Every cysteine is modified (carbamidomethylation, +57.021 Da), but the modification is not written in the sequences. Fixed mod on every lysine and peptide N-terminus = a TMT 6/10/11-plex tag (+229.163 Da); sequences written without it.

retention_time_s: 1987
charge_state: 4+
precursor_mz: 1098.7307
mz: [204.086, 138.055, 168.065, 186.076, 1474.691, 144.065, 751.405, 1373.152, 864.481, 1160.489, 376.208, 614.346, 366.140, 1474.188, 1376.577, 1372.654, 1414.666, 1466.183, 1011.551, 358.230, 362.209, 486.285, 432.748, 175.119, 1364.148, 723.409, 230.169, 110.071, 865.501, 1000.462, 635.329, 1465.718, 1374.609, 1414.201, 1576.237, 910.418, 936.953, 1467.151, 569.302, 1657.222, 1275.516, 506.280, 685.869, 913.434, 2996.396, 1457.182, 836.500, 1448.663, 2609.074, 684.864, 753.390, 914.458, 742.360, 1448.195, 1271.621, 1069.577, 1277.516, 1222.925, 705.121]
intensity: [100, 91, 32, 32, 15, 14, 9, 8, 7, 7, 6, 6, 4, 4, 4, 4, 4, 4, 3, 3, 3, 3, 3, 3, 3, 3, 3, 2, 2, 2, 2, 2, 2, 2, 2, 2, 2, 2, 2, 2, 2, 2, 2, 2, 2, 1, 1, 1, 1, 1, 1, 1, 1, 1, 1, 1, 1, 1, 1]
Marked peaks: imm. H at 110.071 | ox HexNAc fragment at 138.055 | ox HexNAc fragment at 144.065 | ox HexNAc-2H2O at 168.065 | y1 at 175.119 | ox HexNAc-H2O at 186.076 | ox HexNAc at 204.086 | tag ion at 230.169 | b1 at 358.230 | ox HexHexNAc at 366.140 | b4²⁺ at 376.208 | b5²⁺ at 432.748 | b2 at 486.285 | b6²⁺ at 506.280 | b8-H2O²⁺ at 569.302 | b3 at 614.346 | b9²⁺ at 635.329 | b10²⁺ at 684.864 | a4 at 723.409 | y5 at 742.360 | b4 at 751.405 | b5 at 864.481 | y7 at 913.434 | y8 at 1000.462 | b6 at 1011.551 | y9 at 1160.489 | y10 at 1275.516 | Y0²⁺ at 1372.654 | Y0²⁺ isotope at 1373.152 | y11 at 1376.577 | Y1²⁺ at 1474.188
Candidate: QQQHLFGSNVTDCSGNFCLFR carrying about 1648 Da of N-glycan of unsettled composition (confidence 90%)
Observed mass: 4390.894 Da

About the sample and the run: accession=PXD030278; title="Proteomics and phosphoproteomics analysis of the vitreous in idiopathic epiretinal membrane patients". Derived from Homo sapiens. Experimental condition: material: vitreous humor. The enzyme used for digestion was trypsin. Instrument used: Orbitrap Exploris 480. Fragmentation used: HCD.